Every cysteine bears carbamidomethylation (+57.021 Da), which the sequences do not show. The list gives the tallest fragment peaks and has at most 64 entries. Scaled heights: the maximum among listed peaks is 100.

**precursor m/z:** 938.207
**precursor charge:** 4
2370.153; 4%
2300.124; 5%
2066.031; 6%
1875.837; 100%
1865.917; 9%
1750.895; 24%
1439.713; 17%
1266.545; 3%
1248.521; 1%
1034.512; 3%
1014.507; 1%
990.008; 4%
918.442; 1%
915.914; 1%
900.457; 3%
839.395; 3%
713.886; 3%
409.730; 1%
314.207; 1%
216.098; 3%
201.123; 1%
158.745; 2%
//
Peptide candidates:
#1 SQSTTSSKSENEIASFSLDPTLPSVESQHQITEGK 0.60
#2 none of these 0.40
Assigned peaks:
mz,ion
1439.71,y13
1750.90,y16
1865.92,y17
990.01,y18^2
2066.03,y19
2300.12,y21
216.10,b2
1266.55,b12

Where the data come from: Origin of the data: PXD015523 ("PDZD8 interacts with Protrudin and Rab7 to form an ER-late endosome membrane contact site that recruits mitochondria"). Sample organism: Homo sapiens. The study identifies interaction partners of the ER protein PDZD8 and of Protrudin (ZFYVE27) to characterise an ER–late endosome membrane contact site. Endogenous proteins were immunoprecipitated from crosslinked HCT116 cells with anti-PDZD8 or anti-Protrudin antibodies, or without antibody as control, in three biological replicates each, and analysed by label-free mass spectrometry. Sample details: strain: HCT116; material: cells; treatment: DSP crosslinking; extract: immunoprecipitation, on-bead tryptic digest. The protein sample was treated with trypsin for digestion. MS used: Q Exactive Plus. Fragments with a clear isotope pattern were recalculated as singly charged ions.